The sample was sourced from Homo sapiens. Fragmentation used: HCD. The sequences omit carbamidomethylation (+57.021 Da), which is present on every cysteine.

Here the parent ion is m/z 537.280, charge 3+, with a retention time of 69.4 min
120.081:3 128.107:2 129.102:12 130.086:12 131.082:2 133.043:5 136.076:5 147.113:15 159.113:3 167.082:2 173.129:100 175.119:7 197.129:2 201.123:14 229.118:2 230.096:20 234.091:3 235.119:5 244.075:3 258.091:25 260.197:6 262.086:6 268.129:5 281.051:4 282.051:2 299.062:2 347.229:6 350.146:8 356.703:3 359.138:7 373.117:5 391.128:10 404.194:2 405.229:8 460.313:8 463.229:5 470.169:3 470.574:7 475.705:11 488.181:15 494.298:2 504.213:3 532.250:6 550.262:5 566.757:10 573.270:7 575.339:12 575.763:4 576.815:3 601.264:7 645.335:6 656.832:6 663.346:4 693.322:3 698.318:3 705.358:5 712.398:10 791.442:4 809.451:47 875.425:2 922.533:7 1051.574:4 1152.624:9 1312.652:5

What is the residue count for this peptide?
Residues: 14.

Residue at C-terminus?
Lysine, K.

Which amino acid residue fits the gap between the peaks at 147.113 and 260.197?
Here the gap is 113.084, a match for leucine or isoleucine (L/I) with its residue mass of 113.084.

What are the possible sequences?
SLPCTELPHDLSLK
Assignment confidence: very strong

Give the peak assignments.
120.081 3 ?
128.107 2 ?
129.102 12 y1-H2O
130.086 12 y1-NH3
131.082 2 ?
133.043 5 imm. C(cam)
136.076 5 ?
147.113 15 y1
159.113 3 ?
167.082 2 ?
173.129 100 a2
175.119 7 ?
197.129 2 ?
201.123 14 b2
229.118 2 internal DL
230.096 20 internal PC-CO
234.091 3 internal CT-CO
235.119 5 internal PH
244.075 3 internal CT-H2O
258.091 25 internal PC
260.197 6 y2
262.086 6 internal CT
268.129 5 ?
281.051 4 ?
282.051 2 ?
299.062 2 ?
347.229 6 y3
350.146 8 internal PHD
356.703 3 y6++
359.138 7 internal PCT
373.117 5 internal CTE-H2O
391.128 10 internal CTE
404.194 2 ?
405.229 8 y7++
460.313 8 y4
463.229 5 internal LPHD
470.169 3 ?
470.574 7 y12+++
475.705 11 ?
488.181 15 internal PCTE
494.298 2 ?
504.213 3 internal CTEL
532.250 6 ?
550.262 5 internal PHDLS
566.757 10 b10-H2O++
573.270 7 ?
575.339 12 y5
575.763 4 b10++
576.815 3 y10++
601.264 7 internal PCTEL
645.335 6 ?
656.832 6 y11++
663.346 4 internal PHDLSL
693.322 3 ?
698.318 3 internal PCTELP
705.358 5 y12++
712.398 10 y6
791.442 4 y7-H2O
809.451 47 y7
875.425 2 ?
922.533 7 y8
1051.574 4 y9
1152.624 9 y10
1312.652 5 y11